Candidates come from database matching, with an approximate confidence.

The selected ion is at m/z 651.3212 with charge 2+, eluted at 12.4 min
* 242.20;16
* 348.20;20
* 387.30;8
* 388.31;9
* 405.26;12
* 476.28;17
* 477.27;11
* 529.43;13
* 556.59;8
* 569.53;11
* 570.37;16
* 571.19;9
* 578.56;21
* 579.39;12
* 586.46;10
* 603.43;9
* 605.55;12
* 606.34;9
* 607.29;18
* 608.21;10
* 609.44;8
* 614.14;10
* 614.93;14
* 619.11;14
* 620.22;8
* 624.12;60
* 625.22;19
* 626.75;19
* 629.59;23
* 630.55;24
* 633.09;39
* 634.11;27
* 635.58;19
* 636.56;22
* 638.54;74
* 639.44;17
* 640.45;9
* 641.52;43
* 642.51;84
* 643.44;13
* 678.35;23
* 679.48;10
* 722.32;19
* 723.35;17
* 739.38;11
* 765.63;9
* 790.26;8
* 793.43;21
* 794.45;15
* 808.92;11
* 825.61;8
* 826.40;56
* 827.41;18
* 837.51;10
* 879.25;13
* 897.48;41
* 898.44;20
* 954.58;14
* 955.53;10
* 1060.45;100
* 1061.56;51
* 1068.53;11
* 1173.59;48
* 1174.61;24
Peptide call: KLYASDFENSK
Conf.: 99%
Mods: none; Chemical formula: C58H88N14O20; Theoretical neutral mass: 1300.6299 Da; Error: -1.6 ppm; Share of listed intensity explained: 54%; Bond coverage: 9 of 10; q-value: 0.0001; Protein: Uncharacterized protein (Tb10.6k15.2510, Q38AG1); Location: 26-36; Organism: Trypanosoma brucei
Fragment assignments: y3 = 348.20; y4 = 477.27; y5 = 624.12; y6 = 739.38; y7 = 826.40; y8 = 897.48; y9 = 1060.45; y10 = 1173.59; b2 = 242.20; b3 = 405.26; b4 = 476.28; b6 = 678.35; b8 = 954.58; b9 = 1068.53; y5-NH3 = 607.29; y6-NH3 = 722.32; b3-H2O = 387.30; b3-NH3 = 388.31; precursor-H2O^2 = 642.51; y5 isotope = 625.22; b6 isotope = 679.48; y7 isotope = 827.41; y8 isotope = 898.44; b8 isotope = 955.53; y9 isotope = 1061.56; y10 isotope = 1174.61

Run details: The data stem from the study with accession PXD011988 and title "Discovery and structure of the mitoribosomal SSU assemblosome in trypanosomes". This sample is of Trypanosoma brucei brucei TREU927 origin. The sample: strain: TREU927; material: affinity-purified mitoribosomal small subunit assembly intermediate. Digestion protease: trypsin. The mass spectrometer used for acquisition was LTQ Orbitrap Elite. Fragment masses are of low resolution, good to about 0.5 m/z.